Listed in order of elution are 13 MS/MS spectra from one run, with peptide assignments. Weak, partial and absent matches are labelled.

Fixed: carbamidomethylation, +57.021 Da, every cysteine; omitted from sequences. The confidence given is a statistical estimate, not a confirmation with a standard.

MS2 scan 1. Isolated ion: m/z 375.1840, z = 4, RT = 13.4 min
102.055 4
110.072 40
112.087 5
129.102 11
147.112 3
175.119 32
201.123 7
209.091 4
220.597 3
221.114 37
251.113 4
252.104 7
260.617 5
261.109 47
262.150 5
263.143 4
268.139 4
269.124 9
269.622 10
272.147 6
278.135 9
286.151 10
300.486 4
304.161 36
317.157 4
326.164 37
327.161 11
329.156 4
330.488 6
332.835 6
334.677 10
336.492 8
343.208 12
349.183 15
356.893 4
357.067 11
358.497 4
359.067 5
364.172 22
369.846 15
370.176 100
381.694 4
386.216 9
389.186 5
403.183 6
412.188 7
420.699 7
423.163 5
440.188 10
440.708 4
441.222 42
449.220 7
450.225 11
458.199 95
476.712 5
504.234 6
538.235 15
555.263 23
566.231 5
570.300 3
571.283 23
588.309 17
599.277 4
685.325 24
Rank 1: ERPTDHRDAASSR, 99%
Calculated mass: 1496.7080 Da
Peak annotations: 441.222 [y8-H2O²⁺] | 110.072 [imm H] | 175.119 [y1] | 349.183 [y3] | 450.225 [y8²⁺] | 286.151 [b2] | 269.124 [b2-NH3] | 336.492 [b8³⁺] | 504.234 [b8²⁺] | 262.150 [y2] | 112.087 [imm R-NH3] | 381.694 [y7²⁺] | 300.486 [y8³⁺] | 102.055 [a1] | 268.139 [b2-H2O] | 599.277 [b5]
Apparently also in the isolation window: ERGDINHER, charge 3, m/z 375.85; its peaks: 304.161 [y2] | 458.199 [b4] | 555.263 [y4] | 571.283 [b5] | 685.325 [b6]

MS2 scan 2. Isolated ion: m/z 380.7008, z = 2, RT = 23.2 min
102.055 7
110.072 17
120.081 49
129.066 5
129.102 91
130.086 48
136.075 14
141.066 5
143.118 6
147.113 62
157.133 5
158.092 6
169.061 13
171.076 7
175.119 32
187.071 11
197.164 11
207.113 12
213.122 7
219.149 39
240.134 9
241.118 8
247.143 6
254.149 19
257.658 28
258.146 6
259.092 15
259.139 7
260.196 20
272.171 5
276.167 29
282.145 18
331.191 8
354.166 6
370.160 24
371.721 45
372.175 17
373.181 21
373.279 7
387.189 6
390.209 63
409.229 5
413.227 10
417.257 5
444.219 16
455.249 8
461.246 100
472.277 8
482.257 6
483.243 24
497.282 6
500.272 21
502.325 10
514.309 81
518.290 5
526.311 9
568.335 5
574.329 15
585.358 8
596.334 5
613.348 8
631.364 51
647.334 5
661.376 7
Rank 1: EGLANTR, 99%
Calculated mass: 759.3875 Da
Peak annotations: 461.246 [y4] | 390.209 [y3] | 175.119 [y1] | 276.167 [y2] | 373.181 [y3-NH3] | 282.145 [b3-H2O] | 444.219 [y4-NH3] | 574.329 [y5] | 169.061 [b2-H2O] | 187.071 [b2] | 259.139 [y2-NH3] | 102.055 [a1] | 158.092 [y1-NH3]

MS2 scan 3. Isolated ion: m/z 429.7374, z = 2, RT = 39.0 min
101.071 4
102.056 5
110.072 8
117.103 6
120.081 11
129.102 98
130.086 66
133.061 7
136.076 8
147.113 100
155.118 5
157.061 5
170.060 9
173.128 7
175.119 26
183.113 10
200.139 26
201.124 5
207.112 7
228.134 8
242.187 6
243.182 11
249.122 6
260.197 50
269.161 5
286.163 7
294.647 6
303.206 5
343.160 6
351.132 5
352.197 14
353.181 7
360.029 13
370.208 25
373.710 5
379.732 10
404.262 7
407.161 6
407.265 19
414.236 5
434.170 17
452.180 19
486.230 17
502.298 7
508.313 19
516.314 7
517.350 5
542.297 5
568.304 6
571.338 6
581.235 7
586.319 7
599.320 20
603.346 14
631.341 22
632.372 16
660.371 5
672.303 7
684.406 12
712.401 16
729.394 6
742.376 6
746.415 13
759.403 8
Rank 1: VQDVIER, 65%; else none of these, 35%
Peak annotations: 175.119 [y1] | 200.139 [a2] | 631.341 [y5] | 228.134 [b2] | 759.403 [y6] | 516.314 [y4] | 343.160 [b3] | 742.376 [y6-NH3] | 102.056 [imm E] | 101.071 [imm Q]

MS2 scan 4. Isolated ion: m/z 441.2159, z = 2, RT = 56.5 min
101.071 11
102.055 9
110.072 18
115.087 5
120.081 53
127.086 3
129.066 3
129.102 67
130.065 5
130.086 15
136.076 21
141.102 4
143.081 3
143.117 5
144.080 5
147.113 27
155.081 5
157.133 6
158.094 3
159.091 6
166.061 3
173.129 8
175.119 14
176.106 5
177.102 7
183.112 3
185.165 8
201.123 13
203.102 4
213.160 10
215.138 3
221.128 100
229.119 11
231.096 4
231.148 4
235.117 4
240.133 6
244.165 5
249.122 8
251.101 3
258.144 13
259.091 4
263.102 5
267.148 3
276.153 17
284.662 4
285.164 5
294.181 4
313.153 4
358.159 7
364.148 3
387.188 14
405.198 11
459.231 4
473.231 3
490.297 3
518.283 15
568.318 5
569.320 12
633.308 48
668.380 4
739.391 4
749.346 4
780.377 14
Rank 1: TFDIEEK, 90%; else TFDLEEK, 10%
Calculated mass: 880.4178 Da
Peak annotations, assuming the first: 221.128 [a2] | 129.102 [y1-H2O] | 120.081 [imm F] | 633.308 [y5] | 147.113 [y1] | 276.153 [y2] | 518.283 [y4] | 130.086 [y1-NH3] | 387.188 [y3-H2O] | 780.377 [y6] | 201.123 [int DI-CO] | 258.144 [y2-H2O] | 229.119 [int DI] | 405.198 [y3] | 102.055 [imm E] | 249.122 [b2] | 358.159 [int DIE] | 263.102 [int FD] | 259.091 [int EE] | 231.096 [int EE-CO] | 364.148 [b3]

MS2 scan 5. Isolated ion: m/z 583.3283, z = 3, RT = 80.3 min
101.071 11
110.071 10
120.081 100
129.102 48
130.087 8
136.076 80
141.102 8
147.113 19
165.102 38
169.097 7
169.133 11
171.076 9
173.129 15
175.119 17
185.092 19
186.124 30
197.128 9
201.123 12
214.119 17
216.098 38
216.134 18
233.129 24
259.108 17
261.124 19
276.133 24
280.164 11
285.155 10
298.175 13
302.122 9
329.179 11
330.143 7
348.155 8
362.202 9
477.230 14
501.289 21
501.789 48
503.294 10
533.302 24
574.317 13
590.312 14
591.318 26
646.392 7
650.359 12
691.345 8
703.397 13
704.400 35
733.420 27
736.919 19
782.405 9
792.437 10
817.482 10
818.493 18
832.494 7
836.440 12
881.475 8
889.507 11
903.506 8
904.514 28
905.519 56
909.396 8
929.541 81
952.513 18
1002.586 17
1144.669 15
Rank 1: FQSQISKPVSLSASLR, 99%
Calculated mass: 1746.9628 Da
Peak annotations: 120.081 [imm F] | 929.541 [y9] | 733.420 [y7] | 533.302 [y5] | 276.133 [b2] | 736.919 [y14²⁺] | 259.108 [b2-NH3] | 175.119 [y1] | 1144.669 [y11] | 101.071 [imm Q] | 329.179 [int SQI] | 792.437 [y15-NH3²⁺] | 691.345 [b6] | 832.494 [y8] | 646.392 [y6]
Apparently also in the isolation window: YPSIIIDQSK, charge 2, m/z 582.32; its peaks: 147.113 [y1] | 261.124 [b2] | 348.155 [b3] | 362.202 [y3] | 477.230 [y4] | 590.312 [y5] | 703.397 [y6]

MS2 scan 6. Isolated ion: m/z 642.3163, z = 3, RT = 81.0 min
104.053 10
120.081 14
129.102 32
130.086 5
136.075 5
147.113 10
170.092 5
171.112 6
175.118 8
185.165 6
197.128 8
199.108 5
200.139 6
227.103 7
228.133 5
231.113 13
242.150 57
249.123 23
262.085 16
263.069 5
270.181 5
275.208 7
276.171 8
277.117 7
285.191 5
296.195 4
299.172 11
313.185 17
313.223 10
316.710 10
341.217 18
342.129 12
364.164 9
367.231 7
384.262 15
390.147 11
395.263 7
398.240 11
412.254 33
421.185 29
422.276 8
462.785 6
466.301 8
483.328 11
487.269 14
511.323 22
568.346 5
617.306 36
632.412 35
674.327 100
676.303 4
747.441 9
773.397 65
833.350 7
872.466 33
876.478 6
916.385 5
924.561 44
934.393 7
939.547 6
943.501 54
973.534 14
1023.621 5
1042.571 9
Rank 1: EFMAKEDTPEDPLFKK, 99%
Calculated mass: 1923.9288 Da
Peak annotations: 632.412 [y5] | 129.102 [y1-H2O] | 249.123 [a2] | 487.269 [y8²⁺] | 973.534 [y8] | 120.081 [imm F] | 390.147 [b3-H2O] | 147.113 [y1] | 104.053 [imm M] | 316.710 [y5²⁺] | 747.441 [y6] | 422.276 [y3] | 275.208 [y2] | 277.117 [b2] | 833.350 [b7-H2O] | 934.393 [b8-H2O] | 876.478 [y7] | 130.086 [y1-NH3]
Apparently also in the isolation window: GALVAVVGPVGCGK, charge 2, m/z 642.36; its peaks: 242.150 [b3] | 341.217 [b4] | 364.164 [y3] | 412.254 [b5] | 421.185 [y4] | 511.323 [b6] | 617.306 [y6] | 674.327 [y7] | 773.397 [y8] | 872.466 [y9] | 943.501 [y10] | 1042.571 [y11]

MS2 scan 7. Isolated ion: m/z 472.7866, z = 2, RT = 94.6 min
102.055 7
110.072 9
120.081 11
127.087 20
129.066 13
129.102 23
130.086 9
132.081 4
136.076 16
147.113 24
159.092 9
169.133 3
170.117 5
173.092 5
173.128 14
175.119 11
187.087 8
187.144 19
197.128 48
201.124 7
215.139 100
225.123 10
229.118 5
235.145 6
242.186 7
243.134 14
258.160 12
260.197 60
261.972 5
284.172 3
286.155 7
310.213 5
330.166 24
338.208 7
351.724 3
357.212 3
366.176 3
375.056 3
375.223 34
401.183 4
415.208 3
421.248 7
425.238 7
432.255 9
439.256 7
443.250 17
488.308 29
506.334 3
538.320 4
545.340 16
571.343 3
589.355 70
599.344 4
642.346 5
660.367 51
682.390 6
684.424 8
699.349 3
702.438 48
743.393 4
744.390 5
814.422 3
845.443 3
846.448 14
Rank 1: EILTIDLK, 99%
Calculated mass: 943.5590 Da
Peak annotations: 215.139 [a2] | 589.355 [y5] | 260.197 [y2] | 702.438 [y6] | 375.223 [y3] | 488.308 [y4] | 330.166 [int TID] | 147.113 [y1] | 129.102 [y1-H2O] | 443.250 [int LTID] | 243.134 [b2] | 225.123 [b2-H2O] | 130.086 [y1-NH3] | 684.424 [y6-H2O] | 102.055 [a1] | 439.256 [b4-H2O] | 201.124 [int ID-CO] | 338.208 [b3-H2O] | 242.186 [y2-H2O] | 229.118 [int ID] | 357.212 [y3-H2O] | 571.343 [y5-H2O] | 351.724 [y6²⁺]

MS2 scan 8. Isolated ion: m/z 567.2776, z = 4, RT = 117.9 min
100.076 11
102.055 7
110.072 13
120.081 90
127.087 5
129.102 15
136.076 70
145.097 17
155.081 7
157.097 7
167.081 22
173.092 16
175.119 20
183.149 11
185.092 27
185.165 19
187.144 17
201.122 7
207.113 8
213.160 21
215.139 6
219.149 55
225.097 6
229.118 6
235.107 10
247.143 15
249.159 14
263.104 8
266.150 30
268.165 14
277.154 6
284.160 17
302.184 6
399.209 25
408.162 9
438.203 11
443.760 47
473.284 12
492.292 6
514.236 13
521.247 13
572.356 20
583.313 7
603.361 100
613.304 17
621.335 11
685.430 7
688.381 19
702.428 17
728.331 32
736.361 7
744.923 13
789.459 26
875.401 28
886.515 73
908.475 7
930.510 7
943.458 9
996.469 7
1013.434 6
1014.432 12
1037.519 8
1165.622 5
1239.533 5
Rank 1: ATLYALSHAVNSYFDVDHSR, 90%
Calculated mass: 2265.0814 Da
Peak annotations: 120.081 [imm F] | 136.076 [imm Y] | 728.331 [y6] | 875.401 [y7] | 399.209 [y3] | 175.119 [y1] | 613.304 [y5] | 145.097 [a2] | 173.092 [b2] | 268.165 [b3-H2O] | 514.236 [y4] | 110.072 [imm H] | 438.203 [y7²⁺] | 155.081 [b2-H2O] | 1239.533 [y10]
Apparently also in the isolation window: VFPSVPLFAR, charge 2, m/z 566.83; its peaks: 247.143 [b2] | 603.361 [y5] | 702.428 [y6] | 789.459 [y7] | 886.515 [y8]

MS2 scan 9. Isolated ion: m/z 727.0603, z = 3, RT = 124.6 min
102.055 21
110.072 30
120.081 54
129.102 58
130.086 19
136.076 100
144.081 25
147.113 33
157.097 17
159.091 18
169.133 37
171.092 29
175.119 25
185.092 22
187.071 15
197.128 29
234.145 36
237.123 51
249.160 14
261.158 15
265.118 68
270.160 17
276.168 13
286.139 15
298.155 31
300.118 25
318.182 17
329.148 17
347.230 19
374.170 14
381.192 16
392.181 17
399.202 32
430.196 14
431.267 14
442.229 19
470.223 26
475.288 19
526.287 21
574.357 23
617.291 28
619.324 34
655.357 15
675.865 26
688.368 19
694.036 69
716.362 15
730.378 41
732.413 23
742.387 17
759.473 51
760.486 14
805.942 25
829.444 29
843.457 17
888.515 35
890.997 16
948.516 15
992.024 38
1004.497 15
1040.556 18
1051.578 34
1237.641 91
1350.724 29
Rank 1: VPSDGLFLIGEYEGKVQLSK, 99%
Calculated mass: 2178.1572 Da
Peak annotations: 136.076 [imm Y] | 1237.641 [y11] | 694.036 [y19³⁺] | 129.102 [y1-H2O] | 120.081 [imm F] | 759.473 [y7] | 992.024 [y18²⁺] | 169.133 [a2] | 234.145 [y2] | 888.515 [y8] | 1051.578 [y9] | 619.324 [y11²⁺] | 147.113 [y1] | 197.128 [b2] | 1350.724 [y12] | 829.444 [b8] | 617.291 [int PSDGLF] | 470.223 [int PSDGL] | 675.865 [y12²⁺] | 300.118 [int PSD] | 805.942 [y14²⁺] | 732.413 [y13²⁺] | 574.357 [y5] | 185.092 [int PS] | 102.055 [imm E] | 526.287 [y9²⁺] | 688.368 [a7] | 475.288 [y4] | 130.086 [y1-NH3] | 347.230 [y3] | 1040.556 [y19²⁺] | 157.097 [int PS-CO] | 318.182 [int GLF] | 890.997 [y16²⁺] | 716.362 [b7] | 187.071 [int GE] | 948.516 [y17²⁺] | 261.158 [int LF] | 286.139 [int DGL] | 431.267 [int GLFL]

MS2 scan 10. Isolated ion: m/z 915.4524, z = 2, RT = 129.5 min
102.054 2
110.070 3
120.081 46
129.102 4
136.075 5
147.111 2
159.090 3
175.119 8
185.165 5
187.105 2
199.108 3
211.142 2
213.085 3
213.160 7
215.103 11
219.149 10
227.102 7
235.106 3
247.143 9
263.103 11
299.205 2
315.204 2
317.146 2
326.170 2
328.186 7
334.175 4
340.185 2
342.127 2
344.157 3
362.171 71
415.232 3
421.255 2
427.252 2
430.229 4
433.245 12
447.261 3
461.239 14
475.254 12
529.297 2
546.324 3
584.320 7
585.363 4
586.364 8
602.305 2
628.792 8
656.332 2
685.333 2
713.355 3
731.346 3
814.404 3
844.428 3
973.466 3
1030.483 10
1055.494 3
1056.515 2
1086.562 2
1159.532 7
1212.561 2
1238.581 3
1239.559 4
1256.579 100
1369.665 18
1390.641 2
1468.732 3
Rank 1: VDFVLPEDTTEYFVR, 99%
Calculated mass: 1828.8883 Da
Peak annotations: 1256.579 [y10] | 362.171 [b3] | 120.081 [imm F] | 1369.665 [y11] | 461.239 [b4] | 433.245 [a4] | 475.254 [int DFVL] | 215.103 [b2] | 263.103 [int DF] | 219.149 [int FV-CO] | 1030.483 [y8] | 247.143 [int FV] | 175.119 [y1] | 628.792 [y10²⁺] | 584.320 [y4] | 1159.532 [y9] | 213.160 [int VL] | 227.102 [int PE] | 185.165 [int VL-CO] | 136.075 [imm Y] | 334.175 [a3] | 1239.559 [y10-NH3] | 199.108 [int PE-CO] | 235.106 [int DF-CO] | 713.355 [y5] | 814.404 [y6] | 1468.732 [y12] | 344.157 [b3-H2O] | 342.127 [int PED] | 340.185 [int LPE] | 211.142 [int LP] | 187.105 [a2] | 102.054 [imm E] | 421.255 [y3] | 685.333 [y11²⁺]

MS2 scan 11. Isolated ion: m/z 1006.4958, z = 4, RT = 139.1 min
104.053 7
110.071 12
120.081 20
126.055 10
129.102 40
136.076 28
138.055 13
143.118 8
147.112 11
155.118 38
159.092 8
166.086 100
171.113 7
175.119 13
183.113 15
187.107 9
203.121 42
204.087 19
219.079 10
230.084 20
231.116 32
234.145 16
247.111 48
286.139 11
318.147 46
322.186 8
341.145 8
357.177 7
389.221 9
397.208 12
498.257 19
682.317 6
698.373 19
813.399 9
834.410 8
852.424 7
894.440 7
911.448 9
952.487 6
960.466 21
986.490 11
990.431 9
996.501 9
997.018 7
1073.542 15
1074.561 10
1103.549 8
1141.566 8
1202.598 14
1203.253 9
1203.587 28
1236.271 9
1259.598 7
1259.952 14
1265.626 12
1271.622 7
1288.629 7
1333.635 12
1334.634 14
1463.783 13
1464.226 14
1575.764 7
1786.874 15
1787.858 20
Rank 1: VM(+15.99)AVDALASSHPLSSPADEIKTPDQIMELFDSITYSK, 90%
Calculated mass: 4021.9541 Da
Peak annotations: 247.111 [b2] | 318.147 [b3] | 129.102 [y1-H2O] | 136.076 [imm Y] | 960.466 [y8] | 120.081 [imm F] | 698.373 [y6] | 498.257 [y4] | 234.145 [y2] | 1786.874 [y15] | 183.113 [b2-CH4SO] | 1073.542 [y9] | 1202.598 [y10] | 1334.634 [y11 M+1] | 1333.635 [y11] | 110.071 [imm H] | 397.208 [y3] | 147.112 [y1] | 286.139 [int AVD] | 813.399 [y7] | 341.145 [int PDQ] | 357.177 [int DQI] | 104.053 [imm M]

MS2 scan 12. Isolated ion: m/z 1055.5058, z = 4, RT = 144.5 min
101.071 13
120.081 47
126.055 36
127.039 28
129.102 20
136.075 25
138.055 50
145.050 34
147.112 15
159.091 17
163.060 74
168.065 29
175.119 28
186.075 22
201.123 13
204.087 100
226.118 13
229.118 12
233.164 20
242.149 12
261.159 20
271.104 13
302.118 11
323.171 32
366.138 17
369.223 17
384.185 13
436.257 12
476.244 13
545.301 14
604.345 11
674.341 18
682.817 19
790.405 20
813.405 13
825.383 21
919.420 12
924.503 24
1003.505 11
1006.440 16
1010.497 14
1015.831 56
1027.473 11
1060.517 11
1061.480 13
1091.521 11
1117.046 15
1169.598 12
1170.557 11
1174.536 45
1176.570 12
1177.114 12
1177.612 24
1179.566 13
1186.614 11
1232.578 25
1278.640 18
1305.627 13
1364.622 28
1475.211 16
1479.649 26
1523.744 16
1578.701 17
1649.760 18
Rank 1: FILGEEDDSPAPPQLFTELDELLAVDGQEMEWKETAR, 90%
Calculated mass: 4217.9991 Da
Peak annotations: 1015.831 [y26³⁺] | 120.081 [imm F] | 1174.536 [b11] | 323.171 [int PPQ] | 175.119 [y1] | 1364.622 [y11] | 1479.649 [y12] | 825.383 [y14²⁺] | 790.405 [y6] | 233.164 [a2] | 261.159 [b2] | 682.817 [y11²⁺] | 1649.760 [y14] | 1578.701 [y13] | 159.091 [imm W] | 1006.440 [b9] | 1117.046 [y19²⁺] | 1179.566 [y9] | 101.071 [imm Q] | 476.244 [y4] | 1305.627 [y22²⁺] | 919.420 [b8] | 436.257 [int PPQL] | 1060.517 [y18²⁺] | 604.345 [y5]

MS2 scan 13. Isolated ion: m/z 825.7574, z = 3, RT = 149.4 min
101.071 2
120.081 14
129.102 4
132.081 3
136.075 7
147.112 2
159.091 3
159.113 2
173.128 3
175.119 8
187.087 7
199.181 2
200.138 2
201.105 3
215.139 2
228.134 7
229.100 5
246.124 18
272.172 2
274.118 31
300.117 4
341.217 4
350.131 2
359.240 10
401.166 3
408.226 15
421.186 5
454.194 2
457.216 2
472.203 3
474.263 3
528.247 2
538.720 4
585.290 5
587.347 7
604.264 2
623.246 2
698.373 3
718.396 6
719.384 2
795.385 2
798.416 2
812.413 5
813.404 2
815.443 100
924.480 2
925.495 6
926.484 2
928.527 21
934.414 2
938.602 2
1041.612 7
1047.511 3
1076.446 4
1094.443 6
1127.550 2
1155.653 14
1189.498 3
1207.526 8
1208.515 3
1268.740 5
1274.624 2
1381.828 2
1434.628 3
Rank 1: SWFSDPSDTALLNLLPMLDALR, 99%
Calculated mass: 2474.2515 Da
Peak annotations: 815.443 [y7] | 274.118 [b2] | 928.527 [y8] | 246.124 [a2] | 408.226 [y7²⁺] | 1155.653 [y10] | 120.081 [imm F] | 359.240 [y3] | 1207.526 [b11] | 175.119 [y1] | 228.134 [int LN] | 587.347 [y5] | 1041.612 [y9] | 1094.443 [b10] | 718.396 [y6] | 1268.740 [y11] | 229.100 [int PM] | 585.290 [int PSDTAL] | 421.186 [b3] | 341.217 [int LLN] | 300.117 [int SDP] | 201.105 [int PM-CO] | 474.263 [y4] | 159.091 [imm W] | 401.166 [int PSDT] | 472.203 [int PSDTA] | 798.416 [y7-NH3] | 623.246 [b5] | 528.247 [int PMLDA] | 1381.828 [y12] | 200.138 [int LN-CO]

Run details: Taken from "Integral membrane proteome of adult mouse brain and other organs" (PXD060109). The origin of the sample is Mus musculus. Cleavage enzyme: trypsin.